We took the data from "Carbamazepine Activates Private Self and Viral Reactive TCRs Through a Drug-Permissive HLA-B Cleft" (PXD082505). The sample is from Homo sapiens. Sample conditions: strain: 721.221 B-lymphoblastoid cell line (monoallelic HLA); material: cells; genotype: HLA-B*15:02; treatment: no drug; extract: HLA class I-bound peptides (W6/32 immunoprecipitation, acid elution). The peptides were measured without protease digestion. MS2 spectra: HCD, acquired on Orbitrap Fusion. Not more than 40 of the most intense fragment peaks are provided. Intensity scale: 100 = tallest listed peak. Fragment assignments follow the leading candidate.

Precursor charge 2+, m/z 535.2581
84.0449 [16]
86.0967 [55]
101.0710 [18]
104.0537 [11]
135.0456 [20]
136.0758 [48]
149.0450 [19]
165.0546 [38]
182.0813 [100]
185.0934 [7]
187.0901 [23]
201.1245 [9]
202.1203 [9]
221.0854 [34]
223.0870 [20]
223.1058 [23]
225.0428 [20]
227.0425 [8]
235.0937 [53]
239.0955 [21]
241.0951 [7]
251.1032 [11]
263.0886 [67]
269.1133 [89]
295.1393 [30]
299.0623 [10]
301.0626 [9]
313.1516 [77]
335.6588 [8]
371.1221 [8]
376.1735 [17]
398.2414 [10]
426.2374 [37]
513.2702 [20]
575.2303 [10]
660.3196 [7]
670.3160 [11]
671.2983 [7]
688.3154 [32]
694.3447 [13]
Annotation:
* 182.0813 = y1 +Y
* 269.1133 = y2 +S
* 694.3447 = y6
* 263.0886 = b2 +MM
* 376.1735 = b3 +I
* 688.3154 = b6 +PSQ
* 251.1032 = y2-H2O
* 235.0937 = a2
* 660.3196 = a6
* 185.0934 = int(PS)
* 201.1245 = int(IS)
* 295.1393 = int(PSQ-H2O)
* 313.1516 = int(PSQ)
* 426.2374 = int(IPSQ)
* 513.2702 = int(PSQIS)
* 84.0449 = imm Q-NH3
* 86.0967 = imm L/I
* 101.0710 = imm Q
* 104.0537 = imm M
* 136.0758 = imm Y
Putative peptide: MMIPSQISY - almost certain, 98%
Modified residues: none; Molecular formula: C47H76N10O14S2; Monoisotopic mass: 1068.4984 Da; Precursor mass error: +3.0 ppm; Matched intensity: 69%; Cleavages seen: 5 of 8; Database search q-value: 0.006; Protein: Eukaryotic translation initiation factor 4 gamma 1 (EIF4G1, Q04637)